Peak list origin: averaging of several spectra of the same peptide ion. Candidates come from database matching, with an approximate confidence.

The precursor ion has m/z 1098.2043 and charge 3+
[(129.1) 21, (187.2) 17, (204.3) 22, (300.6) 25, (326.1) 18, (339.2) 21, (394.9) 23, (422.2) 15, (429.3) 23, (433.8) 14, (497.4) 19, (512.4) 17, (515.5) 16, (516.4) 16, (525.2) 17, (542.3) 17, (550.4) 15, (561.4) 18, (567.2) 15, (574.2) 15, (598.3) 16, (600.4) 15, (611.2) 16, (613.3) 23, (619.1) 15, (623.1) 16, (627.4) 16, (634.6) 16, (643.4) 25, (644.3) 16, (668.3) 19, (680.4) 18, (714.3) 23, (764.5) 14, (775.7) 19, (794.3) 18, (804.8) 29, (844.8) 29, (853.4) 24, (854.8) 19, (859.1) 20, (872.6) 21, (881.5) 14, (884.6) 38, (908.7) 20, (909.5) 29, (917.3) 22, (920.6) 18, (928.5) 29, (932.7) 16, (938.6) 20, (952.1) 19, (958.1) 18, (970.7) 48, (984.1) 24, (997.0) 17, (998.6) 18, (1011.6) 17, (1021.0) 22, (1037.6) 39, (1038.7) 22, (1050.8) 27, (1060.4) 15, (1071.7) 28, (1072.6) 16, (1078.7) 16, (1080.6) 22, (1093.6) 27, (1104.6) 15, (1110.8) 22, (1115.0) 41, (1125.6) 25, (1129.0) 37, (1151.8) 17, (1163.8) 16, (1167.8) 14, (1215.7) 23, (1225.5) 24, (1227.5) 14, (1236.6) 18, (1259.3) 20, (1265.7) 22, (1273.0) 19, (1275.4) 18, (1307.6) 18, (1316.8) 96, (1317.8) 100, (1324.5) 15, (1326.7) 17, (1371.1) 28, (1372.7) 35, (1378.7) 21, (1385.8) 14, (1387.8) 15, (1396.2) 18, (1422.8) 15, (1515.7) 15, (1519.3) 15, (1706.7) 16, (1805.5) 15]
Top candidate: FKAWQPGGAGTDFLTEAHLDLPMEFESIGK
Certainty: 0.90
Modifications: none
Chemical formula: C151H222N36O45S
Monoisotopic mass: 3291.5911 Da
Cleavages seen: 8 of 29
Source protein: NADH-quinone oxidoreductase subunit F (nuoF, P31979)
Stretches of unproven order: F1-Q5, P6-E16, D20-L21, P22-E24, F25-I28, G29-K30
Peaks accounted for: 204.3 -> y2, 680.4 -> y6, 1037.6 -> y9, 1265.7 -> y11, 1378.7 -> y12, 1515.7 -> y13, 1316.8 -> y25²⁺, 1706.7 -> b16, 958.1 -> b18²⁺, 1129.0 -> b21²⁺, 129.1 -> y1-H2O, 643.4 -> b5-H2O, 1038.7 -> y9 13C

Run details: The specimen is from Escherichia coli. For these spectra the fragmentation method was HCD. Fragment m/z values are accurate only to about 0.5.